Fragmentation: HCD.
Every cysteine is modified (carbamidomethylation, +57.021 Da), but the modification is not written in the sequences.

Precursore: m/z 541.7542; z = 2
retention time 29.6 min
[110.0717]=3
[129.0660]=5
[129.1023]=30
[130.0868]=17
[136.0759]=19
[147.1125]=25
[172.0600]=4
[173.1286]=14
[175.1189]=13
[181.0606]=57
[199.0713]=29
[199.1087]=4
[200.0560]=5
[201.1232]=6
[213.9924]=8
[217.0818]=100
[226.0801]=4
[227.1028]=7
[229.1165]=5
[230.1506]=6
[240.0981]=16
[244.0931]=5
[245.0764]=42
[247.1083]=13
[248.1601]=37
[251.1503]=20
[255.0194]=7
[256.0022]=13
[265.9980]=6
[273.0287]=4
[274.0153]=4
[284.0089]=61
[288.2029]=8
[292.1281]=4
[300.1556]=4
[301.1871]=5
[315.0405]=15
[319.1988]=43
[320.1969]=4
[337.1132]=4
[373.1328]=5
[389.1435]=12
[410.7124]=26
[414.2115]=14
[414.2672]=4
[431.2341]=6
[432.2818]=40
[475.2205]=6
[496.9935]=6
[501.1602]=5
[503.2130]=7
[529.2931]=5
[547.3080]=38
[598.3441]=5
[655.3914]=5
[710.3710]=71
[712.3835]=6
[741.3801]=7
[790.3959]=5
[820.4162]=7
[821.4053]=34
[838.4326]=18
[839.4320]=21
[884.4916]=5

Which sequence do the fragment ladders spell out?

The precursor ion (m/z 541.7542, charge 2+) has a neutral mass of 1081.494 Da.

Take water plus a proton (19.018) as the start and read the y series from the C-terminus:
y1 147.1125: +128.0947 = K
y2 248.1601: +101.0476 = T
y3 319.1988: +71.0387 = A
y4 432.2818: +113.0830 = L/I
y5 547.3080: +115.0262 = D
y6 710.3710: +163.0630 = Y
y7 838.4326: +128.0616 = Q
Delta (MH+ - last y): 244.07 = a gap (could be D + E, or M(+15.99) + P, in either order)

b ladder, read from the N-terminal end, beginning with a proton (1.007):
b2 245.0764: +244.0691 = a gap (could be D + E, or M(+15.99) + P, in either order)
b3 373.1328: +128.0564 = Q

From these steps alone: [gap 244.0691]QYDLATK. L = Leu or Ile.

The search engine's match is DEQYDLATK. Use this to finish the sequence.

244.0691 Da is DE, whose residues add up to 244.070.
Its calculated mass is 1081.493 Da, and the precursor gives 1081.494.

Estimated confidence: 99%
Marked peaks: 217.08 (a2) | 710.37 (y6) | 319.20 (y3) | 245.08 (b2) | 432.28 (y4) | 547.31 (y5) | 248.16 (y2) | 821.41 (y7-NH3) | 129.10 (y1-H2O) | 410.71 (y7-H2O(2+)) | 147.11 (y1) | 136.08 (immonium Y) | 838.43 (y7) | 130.09 (y1-NH3) | 820.42 (y7-H2O) | 201.12 (internal-DL-CO) | 230.15 (y2-H2O) | 529.29 (y5-H2O) | 229.12 (internal-DL) | 373.13 (b3) | 301.19 (y3-H2O) | 292.13 (internal-QY) | 414.27 (y4-H2O) | 300.16 (internal-DLA)